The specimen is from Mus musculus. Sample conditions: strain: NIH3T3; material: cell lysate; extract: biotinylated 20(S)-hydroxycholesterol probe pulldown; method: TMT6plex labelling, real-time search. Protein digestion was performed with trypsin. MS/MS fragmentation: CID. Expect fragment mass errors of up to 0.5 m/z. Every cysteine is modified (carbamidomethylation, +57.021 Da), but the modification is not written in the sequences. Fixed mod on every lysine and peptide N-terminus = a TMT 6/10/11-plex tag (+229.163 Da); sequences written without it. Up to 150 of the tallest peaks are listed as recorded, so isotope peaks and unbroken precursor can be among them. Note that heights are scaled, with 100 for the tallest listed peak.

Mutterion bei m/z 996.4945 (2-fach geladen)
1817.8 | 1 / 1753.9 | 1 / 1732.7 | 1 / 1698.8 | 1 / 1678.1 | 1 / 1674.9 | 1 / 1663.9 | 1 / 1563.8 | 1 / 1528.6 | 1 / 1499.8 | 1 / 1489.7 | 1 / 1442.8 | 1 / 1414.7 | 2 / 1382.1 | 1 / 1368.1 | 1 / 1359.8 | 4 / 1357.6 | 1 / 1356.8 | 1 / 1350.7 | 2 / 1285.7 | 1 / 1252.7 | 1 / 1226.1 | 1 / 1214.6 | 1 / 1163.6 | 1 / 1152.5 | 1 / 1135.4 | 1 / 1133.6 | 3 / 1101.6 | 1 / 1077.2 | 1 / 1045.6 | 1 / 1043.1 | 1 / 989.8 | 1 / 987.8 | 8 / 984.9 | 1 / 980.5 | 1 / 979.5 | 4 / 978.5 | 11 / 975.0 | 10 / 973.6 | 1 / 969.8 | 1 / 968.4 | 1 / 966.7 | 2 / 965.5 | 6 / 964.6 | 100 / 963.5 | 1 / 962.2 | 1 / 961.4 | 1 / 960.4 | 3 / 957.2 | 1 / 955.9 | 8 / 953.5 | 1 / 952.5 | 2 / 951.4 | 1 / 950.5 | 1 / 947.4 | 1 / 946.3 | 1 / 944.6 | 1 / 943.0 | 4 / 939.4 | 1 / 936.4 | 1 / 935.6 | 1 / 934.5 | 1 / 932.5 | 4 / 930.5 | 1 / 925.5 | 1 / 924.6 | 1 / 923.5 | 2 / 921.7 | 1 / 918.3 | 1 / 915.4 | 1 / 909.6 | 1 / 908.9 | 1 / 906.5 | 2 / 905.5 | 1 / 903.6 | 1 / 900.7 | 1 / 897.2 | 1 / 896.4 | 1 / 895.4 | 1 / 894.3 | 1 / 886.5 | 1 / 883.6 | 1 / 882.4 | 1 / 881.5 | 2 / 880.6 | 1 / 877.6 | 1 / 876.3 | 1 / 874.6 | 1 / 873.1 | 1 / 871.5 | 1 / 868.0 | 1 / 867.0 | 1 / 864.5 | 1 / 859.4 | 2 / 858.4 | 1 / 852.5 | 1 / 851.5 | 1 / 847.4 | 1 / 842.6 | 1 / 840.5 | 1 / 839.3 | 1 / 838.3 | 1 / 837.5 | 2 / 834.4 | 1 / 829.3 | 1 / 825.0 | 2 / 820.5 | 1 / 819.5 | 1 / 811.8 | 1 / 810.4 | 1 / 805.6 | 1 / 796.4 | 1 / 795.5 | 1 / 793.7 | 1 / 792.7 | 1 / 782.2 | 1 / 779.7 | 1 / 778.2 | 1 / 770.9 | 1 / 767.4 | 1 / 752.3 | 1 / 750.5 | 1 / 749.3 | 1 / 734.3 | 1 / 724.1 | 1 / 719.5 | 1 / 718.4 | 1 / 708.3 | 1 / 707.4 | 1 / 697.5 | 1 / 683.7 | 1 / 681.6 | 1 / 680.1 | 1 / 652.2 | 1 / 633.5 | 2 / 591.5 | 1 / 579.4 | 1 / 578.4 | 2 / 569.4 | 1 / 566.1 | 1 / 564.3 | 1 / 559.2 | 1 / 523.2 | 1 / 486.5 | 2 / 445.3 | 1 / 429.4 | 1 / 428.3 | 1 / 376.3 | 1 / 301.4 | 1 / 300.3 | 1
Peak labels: 578.4: y5; 579.4: y5 M+1; 859.4: b6; 987.8: prec-H2O(2+); 1133.6: y12; 1359.8: y14
What it could be: {"AQGM(ox)PEGGGALAEGFQAR": "60%"}